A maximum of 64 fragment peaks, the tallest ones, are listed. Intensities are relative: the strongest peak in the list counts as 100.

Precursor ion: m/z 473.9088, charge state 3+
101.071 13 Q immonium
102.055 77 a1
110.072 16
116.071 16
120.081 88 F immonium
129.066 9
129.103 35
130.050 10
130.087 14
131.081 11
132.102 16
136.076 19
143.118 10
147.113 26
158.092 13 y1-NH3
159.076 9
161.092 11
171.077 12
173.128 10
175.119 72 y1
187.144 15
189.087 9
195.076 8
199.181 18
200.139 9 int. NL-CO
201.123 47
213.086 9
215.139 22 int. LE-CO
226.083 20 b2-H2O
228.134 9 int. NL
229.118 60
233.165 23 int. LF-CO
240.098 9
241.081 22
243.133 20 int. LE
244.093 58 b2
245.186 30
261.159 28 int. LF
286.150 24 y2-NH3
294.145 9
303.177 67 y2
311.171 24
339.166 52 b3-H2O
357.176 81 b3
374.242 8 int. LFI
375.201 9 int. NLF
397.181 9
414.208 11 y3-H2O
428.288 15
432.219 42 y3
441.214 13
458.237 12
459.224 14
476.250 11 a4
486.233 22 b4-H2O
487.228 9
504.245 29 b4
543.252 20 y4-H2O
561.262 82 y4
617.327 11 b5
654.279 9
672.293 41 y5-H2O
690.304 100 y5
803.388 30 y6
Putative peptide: ENLFILEEEQR, firm
PTMs: none
Formula: C62H98N16O22
Share of listed intensity explained: 66%
From protein: Formimidoyltransferase-cyclodeaminase (FTCD, O95954)
Residues: 289-299
Observed mass: 1418.705 Da
Order taken from the database: E1-N2

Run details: Derived from Homo sapiens. Protease used: trypsin. Precursors were fragmented using HCD.